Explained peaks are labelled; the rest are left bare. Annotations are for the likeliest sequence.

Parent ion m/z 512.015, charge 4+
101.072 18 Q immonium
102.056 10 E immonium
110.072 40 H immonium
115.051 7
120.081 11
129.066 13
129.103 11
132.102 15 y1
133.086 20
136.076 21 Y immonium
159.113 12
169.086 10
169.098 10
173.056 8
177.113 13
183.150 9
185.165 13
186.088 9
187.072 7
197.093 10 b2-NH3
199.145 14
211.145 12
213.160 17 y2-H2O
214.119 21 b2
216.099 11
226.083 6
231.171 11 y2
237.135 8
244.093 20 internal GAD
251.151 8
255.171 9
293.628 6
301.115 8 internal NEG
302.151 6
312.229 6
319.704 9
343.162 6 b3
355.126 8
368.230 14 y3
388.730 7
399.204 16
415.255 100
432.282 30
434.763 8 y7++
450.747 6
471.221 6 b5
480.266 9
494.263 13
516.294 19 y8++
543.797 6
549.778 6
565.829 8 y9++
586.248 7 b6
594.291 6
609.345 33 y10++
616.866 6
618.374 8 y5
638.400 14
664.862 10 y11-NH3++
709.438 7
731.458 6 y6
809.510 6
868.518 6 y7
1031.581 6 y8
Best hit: VNEGADGGQSVYHIHLHVL
Certainty: near certain, 99%
Molecular formula: C90H137N27O28
Calculated mass: 2044.0126 Da
Share of listed intensity explained: 40%
Backbone bonds with an ion: 13 of 18
Source protein: Adenosine 5'-monophosphoramidase HINT1 (Hint1, P70349)
Location: 98-116
Order not shown by the fragments: V1-N2, G4-A5, G7-Q9, H15-L16

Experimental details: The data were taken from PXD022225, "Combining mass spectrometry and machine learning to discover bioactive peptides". Material from Mus musculus was analysed. Heat-stabilized tissue extracted with 0.5% acetic acid or 6 M urea, 10 kDa MWCO filtration, C8 StageTips, no reduction/alkylation; nano-LC C18 160 min gradient on Q Exactive/QE HF, top6 HCD DDA. The sample: material: brain; strain: C57BL/KS; genotype: Lepr db/+; health: lean control; time: age 15 weeks. Proteolytic digestion was not part of the sample preparation. Tandem mass spectra were obtained by HCD.